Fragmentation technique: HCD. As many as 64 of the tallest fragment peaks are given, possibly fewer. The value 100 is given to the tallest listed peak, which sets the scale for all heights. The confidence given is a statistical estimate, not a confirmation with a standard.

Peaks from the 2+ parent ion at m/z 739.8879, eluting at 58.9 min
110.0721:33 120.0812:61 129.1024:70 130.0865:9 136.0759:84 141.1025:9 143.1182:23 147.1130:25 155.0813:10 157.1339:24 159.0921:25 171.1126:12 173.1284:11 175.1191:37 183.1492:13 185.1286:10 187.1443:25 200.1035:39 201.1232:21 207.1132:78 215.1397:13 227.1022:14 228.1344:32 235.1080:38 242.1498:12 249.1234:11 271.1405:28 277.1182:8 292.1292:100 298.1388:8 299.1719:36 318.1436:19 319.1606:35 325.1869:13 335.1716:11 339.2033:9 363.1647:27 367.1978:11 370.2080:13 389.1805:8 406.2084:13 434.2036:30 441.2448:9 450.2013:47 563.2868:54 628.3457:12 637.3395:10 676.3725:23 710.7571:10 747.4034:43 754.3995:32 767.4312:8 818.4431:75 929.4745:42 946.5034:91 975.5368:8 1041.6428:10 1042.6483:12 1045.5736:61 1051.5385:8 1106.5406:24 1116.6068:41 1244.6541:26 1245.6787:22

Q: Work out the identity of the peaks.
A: 147.1130 is y(1) +K; 319.1606 is y(3) +GD; 450.2013 is y(4) +M; 563.2868 is y(5) +L; 676.3725 is y(6) +I; 747.4034 is y(7) +A; 818.4431 is y(8) +A; 946.5034 is y(9) +Q; 1045.5736 is y(10) +V; 1116.6068 is y(11) +A; 235.1080 is b(2) +AY; 292.1292 is b(3) +G; 363.1647 is b(4) +A; 434.2036 is b(5) +A; 129.1024 is y(1)-18; 130.0865 is y(1)-17; 929.4745 is y(9)-17; 207.1132 is a(2); 335.1716 is a(4); 406.2084 is a(5); 143.1182 is int(AV-28); 157.1339 is int(AI-28); 171.1126 is int(AV); 185.1286 is int(AI); 200.1035 is int(QA); 228.1344 is int(VQ); 242.1498 is int(AAV); 271.1405 is int(QAA); 299.1719 is int(AVQ); 370.2080 is int(AAVQ); 136.0759 is imm Y

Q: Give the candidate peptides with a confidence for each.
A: AYGAAVQAAILMGDK [very strong, 99%]

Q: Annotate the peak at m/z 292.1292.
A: What appears at m/z 292.1292 is b(3), namely the first 3 residues (AYG), charge 1+.

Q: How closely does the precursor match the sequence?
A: The error is +0.9 ppm relative to the theoretical m/z of 739.8872.